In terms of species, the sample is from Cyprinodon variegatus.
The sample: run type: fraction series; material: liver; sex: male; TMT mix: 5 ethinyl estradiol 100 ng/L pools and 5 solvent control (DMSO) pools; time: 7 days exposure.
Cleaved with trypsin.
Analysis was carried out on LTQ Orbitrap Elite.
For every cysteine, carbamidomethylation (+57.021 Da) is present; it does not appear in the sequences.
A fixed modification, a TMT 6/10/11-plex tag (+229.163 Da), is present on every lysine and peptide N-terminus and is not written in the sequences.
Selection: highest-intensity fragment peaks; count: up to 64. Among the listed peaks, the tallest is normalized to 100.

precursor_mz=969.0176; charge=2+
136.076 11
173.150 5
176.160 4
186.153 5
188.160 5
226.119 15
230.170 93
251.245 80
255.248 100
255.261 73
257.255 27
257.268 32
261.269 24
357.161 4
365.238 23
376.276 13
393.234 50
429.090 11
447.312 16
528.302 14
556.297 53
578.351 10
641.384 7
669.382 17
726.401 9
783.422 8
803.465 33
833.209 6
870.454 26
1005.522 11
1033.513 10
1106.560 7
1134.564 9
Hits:
#1 YYIGGSYTPQMAK: secure
Modifications: only the fixed ones
Theoretical neutral mass: 1936.0170 Da
Error: +1.9 ppm
Matched intensity: 52%
Cleavages seen: 11 of 12
Observed mass: 1936.021 Da
Order taken from the database: P9-Q10
Peak labels: {"136.076": "imm Y", "230.170": "intact tag", "357.161": "int. PQM", "365.238": "a1", "376.276": "y1", "393.234": "b1", "447.312": "y2", "528.302": "a2", "556.297": "b2", "578.351": "y3", "641.384": "a3", "669.382": "b3", "726.401": "b4", "783.422": "b5", "803.465": "y5", "870.454": "b6", "1005.522": "a7", "1033.513": "b7", "1134.564": "b8"}